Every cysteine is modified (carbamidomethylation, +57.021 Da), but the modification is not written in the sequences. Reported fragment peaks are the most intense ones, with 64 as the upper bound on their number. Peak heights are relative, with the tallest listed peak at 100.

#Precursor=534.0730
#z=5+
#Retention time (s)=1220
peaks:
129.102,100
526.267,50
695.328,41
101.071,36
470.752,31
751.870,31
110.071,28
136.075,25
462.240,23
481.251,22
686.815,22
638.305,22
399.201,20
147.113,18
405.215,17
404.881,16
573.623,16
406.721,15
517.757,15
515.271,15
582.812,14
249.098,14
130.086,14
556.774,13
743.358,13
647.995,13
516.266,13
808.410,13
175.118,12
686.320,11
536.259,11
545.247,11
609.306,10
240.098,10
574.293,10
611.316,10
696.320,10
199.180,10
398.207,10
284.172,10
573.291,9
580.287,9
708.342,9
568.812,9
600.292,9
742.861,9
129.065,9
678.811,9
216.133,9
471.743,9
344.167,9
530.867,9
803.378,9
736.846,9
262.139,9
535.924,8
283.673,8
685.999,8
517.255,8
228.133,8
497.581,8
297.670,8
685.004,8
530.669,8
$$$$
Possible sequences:
1. SKQHLGGSQQLLNYKQEGRDHDK, 99%
Elemental formula: C112H180N38O38; Monoisotopic mass: 2665.3321 Da; Precursor mass error: -1.3 ppm; Bond coverage: 13 of 22; Protein: Semenogelin-2 (SEMG2, Q02383); Location: 96-118; Species: Homo sapiens; Precursor neutral mass: 2665.329 Da; Residues whose order the peaks leave open: S1-K2, Q3-H4, G6-S8, K15-D20
Annotation: 147.113 [y1] | 262.139 [y2] | 399.201 [y3] | 556.774 [y9++] | 638.305 [y10++] | 695.328 [y11++] | 751.870 [y12++] | 808.410 [y13++] | 216.133 [b2] | 481.251 [b4] | 297.670 [b5++] | 398.207 [b8++] | 462.240 [b9++] | 526.267 [b10++] | 582.812 [b11++] | 129.102 [y1-H2O] | 130.086 [y1-NH3] | 686.320 [y11-H2O++] | 686.815 [y11-NH3++] | 742.861 [y12-H2O++] | 743.358 [y12-NH3++] | 517.255 [b10-H2O++] | 517.757 [b10-NH3++] | 574.293 [b11-NH3++] | 530.669 [precursor-NH3^5] | 228.133 [int. LN] | 101.071 [imm. Q] | 110.071 [imm. H] | 136.075 [imm. Y] | 530.867 [precursor-NH3^5 isotope]

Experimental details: The material is from Homo sapiens. Sample conditions: material: ejaculated spermatozoa. The peptides result from digestion with trypsin. The data were collected using HCD fragmentation.